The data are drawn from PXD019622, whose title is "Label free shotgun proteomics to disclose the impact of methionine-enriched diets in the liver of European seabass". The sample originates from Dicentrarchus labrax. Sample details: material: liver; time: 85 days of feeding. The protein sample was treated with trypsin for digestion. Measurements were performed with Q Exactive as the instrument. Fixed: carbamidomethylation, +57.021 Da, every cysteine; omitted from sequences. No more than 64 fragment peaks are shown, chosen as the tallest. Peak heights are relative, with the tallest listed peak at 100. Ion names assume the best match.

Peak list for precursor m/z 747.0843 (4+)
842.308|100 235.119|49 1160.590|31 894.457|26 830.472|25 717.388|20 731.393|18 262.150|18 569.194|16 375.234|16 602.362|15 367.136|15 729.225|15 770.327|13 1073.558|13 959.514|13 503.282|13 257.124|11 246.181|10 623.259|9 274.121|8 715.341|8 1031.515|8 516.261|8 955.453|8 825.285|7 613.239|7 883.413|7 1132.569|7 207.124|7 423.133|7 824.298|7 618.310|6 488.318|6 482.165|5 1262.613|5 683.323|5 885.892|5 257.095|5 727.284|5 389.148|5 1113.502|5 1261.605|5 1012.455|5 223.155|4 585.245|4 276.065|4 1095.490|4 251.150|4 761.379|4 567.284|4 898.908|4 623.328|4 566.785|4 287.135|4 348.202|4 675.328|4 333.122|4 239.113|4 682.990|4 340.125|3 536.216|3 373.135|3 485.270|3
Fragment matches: y2 +VK (246.181); y4 +EQ (503.282); y5 +D (618.310); y6 +L (731.393); y7 +Y (894.457); y8 +H (1031.515); y8(2+) (516.261); y9 +T (1132.569); y9(2+) (566.785); y10 +E (1261.605); y12(2+) +FI (761.379); y14(2+) +CD (898.908); y15(2+) +L (955.453); y16(3+) +H (682.990); y17(3+) +P (715.341); b2 +LC (274.121); b5 +SDH (613.239); b6 +N (727.284); b7 +D (842.308); y4-H2O (485.270); b7-H2O (824.298); b7-NH3 (825.285); a5 (585.245); int(PH-CO) (207.124); int(HL-CO) (223.155); int(PH) (235.119); int(TH) (239.113); int(HL) (251.150); int(CD) (276.065); int(SDH) (340.125); int(PHL) (348.202); int(DHN) (367.136); int(DEQ) (373.135); int(LCD) (389.148); int(CDF) (423.133); int(DHND) (482.165); int(LCDF) (536.216); int(PHLCD) (623.259); int(PHLCDF) (770.327); y9(2+) M+1 (567.284); y16(3+) M+1 (683.323); y10 M+1 (1262.613)
Top candidate: LCSDHNDPHLCDFIETHYLDEQVK (near certain, 99%)
Modified residues: only the fixed ones; Chemical formula: C128H189N35O44S2; Theoretical neutral mass: 2984.3069 Da; Intensity explained: 64%; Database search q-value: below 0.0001; Species: Dicentrarchus labrax; Observed mass: 2984.308 Da